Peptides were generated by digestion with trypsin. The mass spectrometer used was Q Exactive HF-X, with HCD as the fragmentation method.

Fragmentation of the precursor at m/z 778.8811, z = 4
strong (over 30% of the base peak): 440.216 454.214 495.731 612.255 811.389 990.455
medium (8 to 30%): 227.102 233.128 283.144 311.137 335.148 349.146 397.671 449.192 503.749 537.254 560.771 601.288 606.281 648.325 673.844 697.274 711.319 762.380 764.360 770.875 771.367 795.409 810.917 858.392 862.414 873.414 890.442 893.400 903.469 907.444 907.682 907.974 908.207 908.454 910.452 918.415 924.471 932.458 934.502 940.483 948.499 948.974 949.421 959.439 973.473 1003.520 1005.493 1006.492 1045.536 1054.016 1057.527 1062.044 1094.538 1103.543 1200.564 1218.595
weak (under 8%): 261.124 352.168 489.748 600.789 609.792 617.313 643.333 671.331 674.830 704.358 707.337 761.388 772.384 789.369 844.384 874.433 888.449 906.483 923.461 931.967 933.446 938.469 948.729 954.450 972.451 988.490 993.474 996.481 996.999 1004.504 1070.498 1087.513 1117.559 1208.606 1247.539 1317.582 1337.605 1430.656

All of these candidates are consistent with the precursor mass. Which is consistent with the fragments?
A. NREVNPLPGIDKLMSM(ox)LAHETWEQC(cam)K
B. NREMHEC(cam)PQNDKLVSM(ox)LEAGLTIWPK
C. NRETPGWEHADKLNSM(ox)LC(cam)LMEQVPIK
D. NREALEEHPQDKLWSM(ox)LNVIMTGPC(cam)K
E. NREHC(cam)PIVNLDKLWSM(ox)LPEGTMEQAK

The answer is E.

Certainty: almost certain
Fragment assignments:
349.146	b5(2+)
397.671	b6(2+)
454.214	b7(2+)
495.731	y9(2+)
503.749	b8(2+)
537.254	b4
560.771	b9(2+)
606.281	y5
617.313	b10(2+)
674.830	b11(2+)
697.274	b5
707.337	y6
764.360	y7
795.409	b13(2+)
874.433	y15-NH3(2+)
888.449	b14(2+)
893.400	y8
923.461	b15-NH3(2+)
931.967	b15(2+)
972.451	y9-H2O
988.490	b8-H2O
990.455	y9
996.481	b16-H2O(2+)
996.999	y17(2+)
1005.493	b16(2+)
1006.492	b8
1054.016	y18(2+)
1062.044	b17(2+)
1094.538	y19-H2O(2+)
1103.543	y10
1208.606	y21(2+)
1337.605	y12